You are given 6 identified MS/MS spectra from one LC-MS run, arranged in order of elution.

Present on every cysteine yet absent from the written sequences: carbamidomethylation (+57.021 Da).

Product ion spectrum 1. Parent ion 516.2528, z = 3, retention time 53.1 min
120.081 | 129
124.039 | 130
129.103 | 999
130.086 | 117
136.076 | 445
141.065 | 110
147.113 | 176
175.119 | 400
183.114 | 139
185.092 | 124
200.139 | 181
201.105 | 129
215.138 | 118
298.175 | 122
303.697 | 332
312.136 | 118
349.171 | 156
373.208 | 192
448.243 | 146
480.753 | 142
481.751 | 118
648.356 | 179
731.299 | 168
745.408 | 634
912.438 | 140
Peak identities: y1-H2O at 129.103, y1-NH3 at 130.086, b2-H2O at 141.065, y1 at 147.113, int PSL at 298.175, y3 at 349.171, y7(2+) at 373.208, y4 at 448.243, y6 at 648.356, b7 at 731.299, y7 at 745.408
What it could be:
1. ASDPMTQAPSLVSDK (90%)

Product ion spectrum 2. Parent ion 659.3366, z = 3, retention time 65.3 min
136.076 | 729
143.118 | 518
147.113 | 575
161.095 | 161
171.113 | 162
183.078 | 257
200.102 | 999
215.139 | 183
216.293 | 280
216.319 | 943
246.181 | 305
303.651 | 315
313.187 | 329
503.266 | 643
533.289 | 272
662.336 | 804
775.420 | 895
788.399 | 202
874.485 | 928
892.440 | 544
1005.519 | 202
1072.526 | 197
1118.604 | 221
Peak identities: a2 at 143.118, y1 at 147.113, b2 at 171.113, y5 at 533.289, y6 at 662.336, y7 at 775.420, y8 at 874.485
What it could be:
1. GITSQTADNDVVIESDLAK (90%)

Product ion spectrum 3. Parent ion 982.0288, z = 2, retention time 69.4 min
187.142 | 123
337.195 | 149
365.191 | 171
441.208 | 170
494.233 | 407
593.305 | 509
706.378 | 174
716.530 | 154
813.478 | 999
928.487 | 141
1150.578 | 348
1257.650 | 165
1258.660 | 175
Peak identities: a4 at 337.195, b4 at 365.191, int PSQQ at 441.208, b5 at 494.233, b6 at 593.305, b7 at 706.378, y7 at 813.478, b11 at 1150.578, y11 at 1257.650, y11 13C at 1258.660
What it could be:
1. AVGHEVIDTLDPSQQIIK (90%)

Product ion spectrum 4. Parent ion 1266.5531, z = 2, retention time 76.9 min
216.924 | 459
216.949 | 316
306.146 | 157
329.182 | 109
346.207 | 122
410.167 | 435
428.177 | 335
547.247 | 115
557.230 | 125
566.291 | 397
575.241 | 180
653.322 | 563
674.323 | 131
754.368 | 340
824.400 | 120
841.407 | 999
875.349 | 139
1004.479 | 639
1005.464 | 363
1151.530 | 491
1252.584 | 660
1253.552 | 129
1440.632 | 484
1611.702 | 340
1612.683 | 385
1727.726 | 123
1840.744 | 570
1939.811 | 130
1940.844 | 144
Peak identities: int TGF at 306.146, y3-NH3 at 329.182, y3 at 346.207, b5-H2O at 428.177, y5 at 566.291, b6-H2O at 575.241, y6 at 653.322, y7 at 754.368, y8 at 841.407, y10 at 1151.530, y11 at 1252.584, y13 at 1440.632, y15 at 1611.702
What it could be:
1. EASTGFVNDGNGMTFYSTSGYQAK (90%)

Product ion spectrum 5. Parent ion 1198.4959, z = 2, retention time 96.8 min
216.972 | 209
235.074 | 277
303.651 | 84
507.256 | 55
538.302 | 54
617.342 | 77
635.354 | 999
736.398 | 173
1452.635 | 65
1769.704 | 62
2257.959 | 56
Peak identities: b2 at 235.074, y4 at 538.302, y5 at 635.354, y6 at 736.398, y12 at 1452.635, y15 at 1769.704
What it could be:
1. M[Oxidation]SSFSADSDDDDELETPPFFK (90%)

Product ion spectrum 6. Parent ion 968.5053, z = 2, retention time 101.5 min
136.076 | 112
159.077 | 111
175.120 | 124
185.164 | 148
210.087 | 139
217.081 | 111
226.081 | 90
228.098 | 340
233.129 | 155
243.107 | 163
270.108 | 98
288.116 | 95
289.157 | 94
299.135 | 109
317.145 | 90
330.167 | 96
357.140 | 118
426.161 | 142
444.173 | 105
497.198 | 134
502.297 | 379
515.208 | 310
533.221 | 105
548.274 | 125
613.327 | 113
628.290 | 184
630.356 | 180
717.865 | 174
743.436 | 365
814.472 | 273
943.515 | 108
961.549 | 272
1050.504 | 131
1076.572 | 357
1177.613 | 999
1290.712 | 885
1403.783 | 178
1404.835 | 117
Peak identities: b2 at 159.077, int SE at 217.081, b3-H2O at 228.098, int QN at 243.107, b4-H2O at 299.135, b4 at 317.145, int SEI at 330.167, y4 at 502.297, b6-H2O at 515.208, b6 at 533.221, y5-NH3 at 613.327, b7-H2O at 628.290, y5 at 630.356, y6 at 743.436, y7 at 814.472, y8 at 961.549, y9 at 1076.572, y10 at 1177.613, y11 at 1290.712, y12 at 1403.783
What it could be:
1. ASSASEIITDFALQNQLK (99%)

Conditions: Taxon: Streptococcus mutans serotype C. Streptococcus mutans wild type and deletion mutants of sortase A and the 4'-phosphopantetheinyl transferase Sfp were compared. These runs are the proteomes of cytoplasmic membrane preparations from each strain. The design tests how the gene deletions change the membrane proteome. Sample details: material: cytoplasmic membrane; medium: Terleckyj defined medium; genotype: srtA deletion. Digestion of the proteins employed trypsin. Tandem mass spectra were obtained on Q Exactive HF.